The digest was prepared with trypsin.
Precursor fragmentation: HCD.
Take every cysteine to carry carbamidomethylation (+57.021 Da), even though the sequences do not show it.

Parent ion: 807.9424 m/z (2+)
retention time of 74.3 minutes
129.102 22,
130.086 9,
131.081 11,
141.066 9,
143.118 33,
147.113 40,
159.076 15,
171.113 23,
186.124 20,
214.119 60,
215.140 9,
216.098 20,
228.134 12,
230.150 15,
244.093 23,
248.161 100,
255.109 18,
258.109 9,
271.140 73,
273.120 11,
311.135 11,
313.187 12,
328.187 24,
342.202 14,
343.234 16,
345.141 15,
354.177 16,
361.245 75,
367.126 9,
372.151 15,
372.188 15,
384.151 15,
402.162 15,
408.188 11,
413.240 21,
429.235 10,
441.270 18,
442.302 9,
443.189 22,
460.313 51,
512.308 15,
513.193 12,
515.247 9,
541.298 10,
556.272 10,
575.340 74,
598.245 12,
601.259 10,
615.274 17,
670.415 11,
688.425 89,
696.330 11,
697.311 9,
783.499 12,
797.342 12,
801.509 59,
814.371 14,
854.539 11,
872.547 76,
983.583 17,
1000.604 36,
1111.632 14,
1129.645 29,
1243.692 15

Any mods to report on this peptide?
Yes. Modification(s): carbamylation on the N-terminus.

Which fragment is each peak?
y1-H2O 129.102
y1-NH3 130.086
internal-GT-CO 131.081
internal-GT-H2O 141.066
internal-IG-CO 143.118
y1 147.113
internal-GT 159.076
internal-IG 171.113
a2 186.124
b2 214.119
internal-LT 215.140
internal-TN 216.098
y2-H2O 230.150
internal-NE 244.093
y2 248.161
internal-GTN-H2O 255.109
internal-EQ 258.109
b3 271.140
internal-GTN 273.120
internal-QAI 313.187
internal-IDV 328.187
internal-IID 342.202
y3-H2O 343.234
internal-TNE 345.141
b4-H2O 354.177
y3 361.245
internal-NEQ 372.151
b4 372.188
internal-GTNE 402.162
internal-AIID 413.240
internal-DVLT 429.235
internal-IIDV 441.270
y4-H2O 442.302
internal-NEQA 443.189
y4 460.313
y5 575.340
b6-NH3 598.245
b6 615.274
y6-H2O 670.415
y6 688.425
y7-H2O 783.499
b8-NH3 797.342
y7 801.509
b8 814.371
y8-H2O 854.539
y8 872.547
y9-NH3 983.583
y9 1000.604
y10-H2O 1111.632
y10 1129.645
y11 1243.692

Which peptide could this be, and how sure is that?
[+43.0058]-GIGTNEQAIIDVLTK
Estimated confidence: very high, 99%

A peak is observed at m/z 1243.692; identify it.
What appears at m/z 1243.692 is y11, namely the last 11 residues (NEQAIIDVLTK), charge 1+.

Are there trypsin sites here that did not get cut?
None were missed.

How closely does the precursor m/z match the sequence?
Calculation gives m/z 807.9385, hence an error of +4.8 ppm.

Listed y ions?
y1, y2, y3, y4, y5, y6, y7, y8, y9, y10 and y11.